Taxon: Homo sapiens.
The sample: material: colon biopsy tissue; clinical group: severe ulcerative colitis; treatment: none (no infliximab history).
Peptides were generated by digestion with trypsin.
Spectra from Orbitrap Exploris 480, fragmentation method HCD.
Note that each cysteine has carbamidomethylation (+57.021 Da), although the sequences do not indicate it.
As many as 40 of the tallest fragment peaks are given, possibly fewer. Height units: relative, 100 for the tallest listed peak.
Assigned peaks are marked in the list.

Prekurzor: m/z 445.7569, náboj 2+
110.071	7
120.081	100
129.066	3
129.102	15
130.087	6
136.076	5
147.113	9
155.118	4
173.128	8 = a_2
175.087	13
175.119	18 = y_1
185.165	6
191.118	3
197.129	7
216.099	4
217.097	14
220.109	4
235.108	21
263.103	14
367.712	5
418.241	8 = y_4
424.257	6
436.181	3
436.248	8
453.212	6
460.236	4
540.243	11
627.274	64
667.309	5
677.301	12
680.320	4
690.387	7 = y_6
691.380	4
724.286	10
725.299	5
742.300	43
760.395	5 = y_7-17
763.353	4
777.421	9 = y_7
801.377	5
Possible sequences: {"ISTK(+43.01)SVGR": "35%", "another sequence or form": "65%"}